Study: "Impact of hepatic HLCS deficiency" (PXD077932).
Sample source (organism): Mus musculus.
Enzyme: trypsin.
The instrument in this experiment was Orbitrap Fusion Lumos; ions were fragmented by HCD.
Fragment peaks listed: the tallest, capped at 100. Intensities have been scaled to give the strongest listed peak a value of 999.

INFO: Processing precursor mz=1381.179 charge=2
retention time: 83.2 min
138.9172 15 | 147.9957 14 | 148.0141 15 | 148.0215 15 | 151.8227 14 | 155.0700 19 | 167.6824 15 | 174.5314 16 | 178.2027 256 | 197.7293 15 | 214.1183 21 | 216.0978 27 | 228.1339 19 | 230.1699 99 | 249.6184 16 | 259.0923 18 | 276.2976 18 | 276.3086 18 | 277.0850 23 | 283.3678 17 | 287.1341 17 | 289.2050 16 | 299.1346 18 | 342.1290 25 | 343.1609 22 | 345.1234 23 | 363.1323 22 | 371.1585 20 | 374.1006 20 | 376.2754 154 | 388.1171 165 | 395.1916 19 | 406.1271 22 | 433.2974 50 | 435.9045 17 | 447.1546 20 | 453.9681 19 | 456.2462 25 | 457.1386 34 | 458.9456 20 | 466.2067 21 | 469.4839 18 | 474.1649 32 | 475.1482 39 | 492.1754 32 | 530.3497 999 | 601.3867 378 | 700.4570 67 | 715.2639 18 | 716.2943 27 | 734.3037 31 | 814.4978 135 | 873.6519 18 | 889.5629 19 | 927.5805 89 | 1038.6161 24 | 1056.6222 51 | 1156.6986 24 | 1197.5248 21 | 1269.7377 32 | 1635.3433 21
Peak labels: y1 376.2754, y2 433.2974, y3 530.3497, y4 601.3867, y5 700.4570, y6 814.4978, y7 927.5805, y8 1056.6222, y10 1269.7377, b2 259.0923, b3 406.1271, b6 734.3037, y8-18 1038.6161, b3-64 342.1290, b3-18 388.1171, b4-18 475.1482, b6-18 716.2943, int(VN) 214.1183, int(SQ) 216.0978, int(IN) 228.1339, int(EM(+15.99)) 277.0850, int(TGQ) 287.1341, int(NVE) 343.1609, int(M(+15.99)SQ-18) 345.1234, int(M(+15.99)SQ) 363.1323, int(NVEI) 456.2462, int(EM(+15.99)SQ) 492.1754, whole tag 230.1699
Match: EEM(+15.99)SQLTGQNSGDVNVEINVAPGK(+229.16)
Confidence: 99%
Competing matches: -
Mods: oxidation on M3 and a TMT 6/10/11-plex tag on K24; Elemental formula: C111[13C]4H190N31[15N]O44S; Intensity explained: 75%; Backbone bonds with an ion: 12 of 23; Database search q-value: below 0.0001; From protein: Keratin, type I cytoskeletal 9 (KRT9, P35527); Organism: Homo sapiens; Observed mass: 2760.343 Da; Residues the ladder does not order: S4-L6, T7-V14, N15-V16